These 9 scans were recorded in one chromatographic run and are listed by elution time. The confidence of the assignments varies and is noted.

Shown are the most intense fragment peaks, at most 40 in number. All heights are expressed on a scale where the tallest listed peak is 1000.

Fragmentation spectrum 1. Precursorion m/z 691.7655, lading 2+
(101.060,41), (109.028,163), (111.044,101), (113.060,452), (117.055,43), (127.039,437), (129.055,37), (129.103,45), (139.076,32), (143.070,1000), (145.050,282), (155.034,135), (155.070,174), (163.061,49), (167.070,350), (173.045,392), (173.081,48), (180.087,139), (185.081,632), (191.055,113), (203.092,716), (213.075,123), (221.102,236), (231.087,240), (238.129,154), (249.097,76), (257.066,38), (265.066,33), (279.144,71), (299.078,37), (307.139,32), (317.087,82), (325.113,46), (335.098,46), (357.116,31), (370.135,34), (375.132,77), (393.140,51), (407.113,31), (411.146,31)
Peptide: not identified

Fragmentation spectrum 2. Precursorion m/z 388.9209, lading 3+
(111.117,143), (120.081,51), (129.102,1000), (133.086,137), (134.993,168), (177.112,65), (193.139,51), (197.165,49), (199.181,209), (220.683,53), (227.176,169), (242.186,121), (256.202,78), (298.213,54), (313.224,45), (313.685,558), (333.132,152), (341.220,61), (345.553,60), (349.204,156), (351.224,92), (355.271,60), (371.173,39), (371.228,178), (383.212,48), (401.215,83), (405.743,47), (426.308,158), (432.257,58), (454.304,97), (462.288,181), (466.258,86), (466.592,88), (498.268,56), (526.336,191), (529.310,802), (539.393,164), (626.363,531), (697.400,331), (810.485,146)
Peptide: IKIIAPPERK
Estimated confidence: probable
Identified fragments:
ion	m/z
y1-18	129.102
int II-28	199.181
int II	227.176
b2	242.186
int IIA	298.213
y5^2	313.685
y6^2	349.204
y9^3	351.224
b3	355.271
y7^2	405.743
int KIIA	426.308
y3	432.257
y8^2	462.288
y9^2	526.336
y4	529.310
b5	539.393
y5	626.363
y6	697.400
y7	810.485

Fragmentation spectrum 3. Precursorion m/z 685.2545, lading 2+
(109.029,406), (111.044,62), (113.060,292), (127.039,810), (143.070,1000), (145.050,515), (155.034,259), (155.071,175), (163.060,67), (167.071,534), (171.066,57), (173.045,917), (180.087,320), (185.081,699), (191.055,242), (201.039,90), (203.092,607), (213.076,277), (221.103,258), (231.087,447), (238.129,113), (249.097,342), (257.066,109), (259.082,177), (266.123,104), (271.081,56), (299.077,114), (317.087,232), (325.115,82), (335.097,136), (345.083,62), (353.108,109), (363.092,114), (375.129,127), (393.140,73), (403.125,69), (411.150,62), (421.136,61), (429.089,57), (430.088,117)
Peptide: no confident match

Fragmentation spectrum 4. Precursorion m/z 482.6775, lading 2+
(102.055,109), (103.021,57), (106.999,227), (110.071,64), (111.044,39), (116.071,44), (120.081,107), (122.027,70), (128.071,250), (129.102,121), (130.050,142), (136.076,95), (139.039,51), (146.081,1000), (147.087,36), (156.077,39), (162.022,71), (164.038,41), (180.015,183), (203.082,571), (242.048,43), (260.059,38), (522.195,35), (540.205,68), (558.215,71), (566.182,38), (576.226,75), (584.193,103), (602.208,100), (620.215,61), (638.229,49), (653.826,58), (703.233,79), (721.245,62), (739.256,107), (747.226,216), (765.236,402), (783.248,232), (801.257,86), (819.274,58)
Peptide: no peptide assigned

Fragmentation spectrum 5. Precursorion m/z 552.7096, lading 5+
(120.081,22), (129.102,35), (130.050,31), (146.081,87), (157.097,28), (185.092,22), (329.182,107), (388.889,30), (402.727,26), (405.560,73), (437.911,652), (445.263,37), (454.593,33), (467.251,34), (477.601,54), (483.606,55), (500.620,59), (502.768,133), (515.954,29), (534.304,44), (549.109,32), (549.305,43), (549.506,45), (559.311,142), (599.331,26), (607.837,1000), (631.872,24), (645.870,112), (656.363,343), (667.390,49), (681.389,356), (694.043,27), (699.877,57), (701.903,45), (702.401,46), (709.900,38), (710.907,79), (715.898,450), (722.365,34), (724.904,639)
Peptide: RSRSRSRSRSKSRSVSRSPVPEKS
Estimated confidence: unlikely
Identified fragments:
ion	m/z
y10-18^2	534.304
precursor-18^5	549.109
precursor-17^5	549.305
precursor-17^5 M+1	549.506
y5	559.311
y6	656.363
y13-17^2	699.877

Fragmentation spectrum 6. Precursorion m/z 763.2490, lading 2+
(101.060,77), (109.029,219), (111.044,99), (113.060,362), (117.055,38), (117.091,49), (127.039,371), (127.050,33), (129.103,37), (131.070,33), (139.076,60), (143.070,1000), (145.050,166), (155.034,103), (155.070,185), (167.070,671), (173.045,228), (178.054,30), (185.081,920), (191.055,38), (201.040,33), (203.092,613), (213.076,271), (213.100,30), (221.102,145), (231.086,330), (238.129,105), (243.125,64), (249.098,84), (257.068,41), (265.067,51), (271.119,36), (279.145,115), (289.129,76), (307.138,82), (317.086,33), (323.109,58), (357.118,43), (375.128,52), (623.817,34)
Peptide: unidentified

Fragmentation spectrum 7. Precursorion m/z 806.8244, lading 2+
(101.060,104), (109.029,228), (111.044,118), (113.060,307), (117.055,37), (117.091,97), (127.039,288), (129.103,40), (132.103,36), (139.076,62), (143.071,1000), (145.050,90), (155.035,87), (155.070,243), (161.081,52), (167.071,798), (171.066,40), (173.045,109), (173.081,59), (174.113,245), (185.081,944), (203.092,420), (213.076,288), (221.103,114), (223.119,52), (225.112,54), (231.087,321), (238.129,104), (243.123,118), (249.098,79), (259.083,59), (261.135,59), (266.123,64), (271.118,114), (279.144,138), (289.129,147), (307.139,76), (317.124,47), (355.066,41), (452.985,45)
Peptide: no peptide assigned

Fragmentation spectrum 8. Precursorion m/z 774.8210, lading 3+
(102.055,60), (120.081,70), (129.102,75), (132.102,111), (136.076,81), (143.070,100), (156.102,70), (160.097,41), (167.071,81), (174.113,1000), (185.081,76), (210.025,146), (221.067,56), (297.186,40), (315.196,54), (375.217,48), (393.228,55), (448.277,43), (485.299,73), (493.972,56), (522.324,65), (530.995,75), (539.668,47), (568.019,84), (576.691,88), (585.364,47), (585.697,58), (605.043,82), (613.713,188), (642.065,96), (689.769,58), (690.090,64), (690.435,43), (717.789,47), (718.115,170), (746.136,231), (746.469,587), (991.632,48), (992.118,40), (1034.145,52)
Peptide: no peptide assigned

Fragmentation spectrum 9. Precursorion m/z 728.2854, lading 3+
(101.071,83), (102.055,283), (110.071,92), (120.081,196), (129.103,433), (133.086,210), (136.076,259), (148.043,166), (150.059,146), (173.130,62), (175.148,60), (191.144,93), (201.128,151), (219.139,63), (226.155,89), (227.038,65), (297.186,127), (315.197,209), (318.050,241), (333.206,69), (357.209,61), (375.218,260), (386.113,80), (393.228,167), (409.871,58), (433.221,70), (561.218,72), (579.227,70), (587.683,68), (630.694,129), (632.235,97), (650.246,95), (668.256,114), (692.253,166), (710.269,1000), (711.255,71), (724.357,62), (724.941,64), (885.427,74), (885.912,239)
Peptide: no reliable match

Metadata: Sample species: Homo sapiens. Human ileum-derived organoids with doxycycline-inducible NEUROG3 were differentiated into enteroendocrine cells to study prohormone processing. CRISPR-Cas9 knockouts of hormone-processing proteases (PCSK1, PCSK2, PCSK1/PCSK2, CPE, CPB1 and others) were compared with parental and wild-type sibling clones by peptidomics of intracellular lysates and stimulated secretomes, in technical triplicates. Conditions of this sample: genotype: CPE knockout. The peptides were measured without protease digestion. Spectra were acquired on Orbitrap Exploris 480.